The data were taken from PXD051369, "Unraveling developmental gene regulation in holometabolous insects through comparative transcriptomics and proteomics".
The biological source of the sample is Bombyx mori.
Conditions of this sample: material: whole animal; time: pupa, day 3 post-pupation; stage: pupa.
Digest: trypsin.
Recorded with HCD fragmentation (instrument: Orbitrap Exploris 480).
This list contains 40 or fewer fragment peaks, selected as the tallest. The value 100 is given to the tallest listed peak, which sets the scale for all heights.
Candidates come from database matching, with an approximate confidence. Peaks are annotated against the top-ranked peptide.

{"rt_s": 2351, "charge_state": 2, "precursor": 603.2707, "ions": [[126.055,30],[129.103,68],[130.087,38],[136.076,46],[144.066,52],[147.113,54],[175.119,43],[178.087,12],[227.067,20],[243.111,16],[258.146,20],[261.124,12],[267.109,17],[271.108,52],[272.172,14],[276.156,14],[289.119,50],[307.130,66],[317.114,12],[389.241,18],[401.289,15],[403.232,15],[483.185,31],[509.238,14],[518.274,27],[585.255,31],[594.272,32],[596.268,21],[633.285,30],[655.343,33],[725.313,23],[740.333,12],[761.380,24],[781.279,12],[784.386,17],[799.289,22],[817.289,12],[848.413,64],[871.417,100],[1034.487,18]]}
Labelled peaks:
- 147.11: y1
- 276.16: y2
- 389.24: y3
- 655.34: y5
- 784.39: y6
- 871.42: y7
- 1034.49: y8
- 129.10: y1-H2O
- 130.09: y1-NH3
- 258.15: y2-H2O
- 317.11: b2-H2O
- 799.29: b6-H2O
- 144.07: a1
- 307.13: a2
- 594.27: precursor-H2O^2
- 267.11: int(EH)
- 483.19: int(SEHE)
- 509.24: int(EHEL)
- 136.08: immonium Y
Peptide: (ac)-EYSEHELEK
P(correct): 80%